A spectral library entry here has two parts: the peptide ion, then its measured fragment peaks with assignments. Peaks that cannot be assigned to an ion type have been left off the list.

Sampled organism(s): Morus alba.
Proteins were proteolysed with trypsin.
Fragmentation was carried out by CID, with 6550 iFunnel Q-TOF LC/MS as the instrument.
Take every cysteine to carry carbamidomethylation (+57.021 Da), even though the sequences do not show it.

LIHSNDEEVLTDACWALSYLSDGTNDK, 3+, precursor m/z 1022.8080
72.081 : 19 <immonium V>; 86.096 : 44 <immonium L/I>
87.054 : 18 <immonium N>; 159.090 : 82 <immonium W>
244.129 : 16 <y2-H2O>; 258.123 : 19 <internal-WA>
330.166 : 19 <internal-LTD>; 376.179 : 18 <y3>
469.710 : 16 <b8^2>; 534.251 : 66 <y5>
626.310 : 20 <b11^2>; 649.272 : 33 <y6>
719.343 : 15 <b13^2>; 736.308 : 100 <y7>
790.856 : 17 <b14-NH3^2>; 799.358 : 18 <b14^2>
831.386 : 21 <y8-H2O>; 849.393 : 70 <y8>
883.397 : 13 <b15-H2O^2>; 927.917 : 37 <b16^2>
938.423 : 22 <b8>; 984.460 : 41 <b17^2>
1012.457 : 39 <y9>; 1037.495 : 16 <b9>
1099.484 : 88 <y10>; 1100.509 : 26 <b19-H2O^2>
1150.575 : 18 <b10>; 1212.575 : 34 <y11>
1283.607 : 26 <y12>
Confidence: very strong

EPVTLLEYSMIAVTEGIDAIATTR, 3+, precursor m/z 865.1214
70.063 : 7 <immonium P>; 72.079 : 42 <immonium V>
86.094 : 100 <immonium L/I>; 104.052 : 23 <immonium M>
276.166 : 6 <y2>; 377.215 : 8 <y3>
409.203 : 5 <b4-H2O>; 448.245 : 15 <y4>
540.306 : 7 <b5>; 561.346 : 8 <y5>
632.375 : 15 <y6>; 635.374 : 7 <b6-H2O>
747.399 : 33 <y7>; 764.423 : 8 <b7-H2O>
782.416 : 5 <b7>; 859.129 : 7 <parent-H2O^3>
860.472 : 6 <y8>; 917.500 : 18 <y9>
1046.547 : 10 <y10>; 1317.713 : 12 <y13>
1347.669 : 6 <b12>
Confidence: very strong

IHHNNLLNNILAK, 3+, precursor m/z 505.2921
86.095 : 100 <immonium L/I>; 129.102 : 31 <y1-H2O>
147.115 : 33 <y1>; 218.147 : 10 <y2>
308.645 : 14 <b5^2>; 365.195 : 31 <b6^2>
413.218 : 19 <b7-NH3^2>; 421.733 : 28 <b7^2>
470.239 : 17 <b8-NH3^2>; 499.622 : 8 <parent-NH3^3>
558.363 : 17 <y5>; 616.298 : 22 <b5>
648.854 : 15 <b11^2>; 655.383 : 10 <y6-NH3>
672.410 : 49 <y6>; 684.370 : 11 <b12^2>
729.385 : 11 <b6>; 785.485 : 50 <y7>
Confidence: very strong

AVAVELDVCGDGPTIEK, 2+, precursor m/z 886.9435
72.080 : 94 <immonium V>; 143.117 : 43 <a2>
171.111 : 100 <b2>; 242.146 : 55 <b3>
276.157 : 56 <y2>; 341.212 : 83 <b4>
389.245 : 34 <y3>; 399.225 : 14 <internal-VAVE>
470.268 : 37 <b5>; 583.346 : 36 <b6>
587.350 : 27 <y5>; 627.336 : 18 <y6-NH3>
644.356 : 29 <y6>; 698.381 : 64 <b7>
757.849 : 13 <y14-NH3^2>; 759.375 : 25 <y7>
766.378 : 38 <y14^2>; 797.435 : 17 <b8>
816.405 : 42 <y8>; 976.448 : 56 <y9>
1014.503 : 13 <b10>; 1075.514 : 42 <y10>
1186.548 : 19 <b12>; 1190.526 : 43 <y11>
1303.605 : 33 <y12>; 1414.625 : 14 <y13-H2O>
1432.666 : 25 <y13>; 1433.663 : 34 <y13 iso1>
1626.778 : 15 <b16>
Confidence: very strong